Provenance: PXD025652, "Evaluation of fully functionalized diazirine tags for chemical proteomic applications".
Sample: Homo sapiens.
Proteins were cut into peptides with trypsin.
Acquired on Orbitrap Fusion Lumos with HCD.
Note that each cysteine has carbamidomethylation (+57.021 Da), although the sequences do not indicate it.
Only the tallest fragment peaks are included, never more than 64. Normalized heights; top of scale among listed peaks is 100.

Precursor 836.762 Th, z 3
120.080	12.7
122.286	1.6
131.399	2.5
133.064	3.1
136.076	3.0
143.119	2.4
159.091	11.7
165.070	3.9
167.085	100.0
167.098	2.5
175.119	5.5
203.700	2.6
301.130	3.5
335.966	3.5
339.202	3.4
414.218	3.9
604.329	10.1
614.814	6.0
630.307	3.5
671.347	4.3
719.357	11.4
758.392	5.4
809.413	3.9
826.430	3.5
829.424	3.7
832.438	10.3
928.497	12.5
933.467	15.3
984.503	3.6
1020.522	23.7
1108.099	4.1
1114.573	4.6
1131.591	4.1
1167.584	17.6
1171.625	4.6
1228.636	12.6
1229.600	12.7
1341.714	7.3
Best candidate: APQIGGSFAVWGGLFSTIDCGLVR [0.90]
Formula: C114H174N30O32S | Calculated monoisotopic mass: 2507.2631 Da | Explained intensity: 46% | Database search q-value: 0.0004 | Protein's organism: Homo sapiens | Neutral mass: 2507.264 Da | Residues the ladder does not order: A1-F8, S16-T17, C20-V23
What each peak is:
F immonium	120.080
W immonium	159.091
y1	175.119
int WGG	301.130
int AVWG	414.218
y5	604.329
y6	719.357
b8	758.392
b9	829.424
y7	832.438
b10	928.497
y18-NH3(2+)	984.503
y9	1020.522
b11	1114.573
y10	1167.584
b13	1228.636
b14	1341.714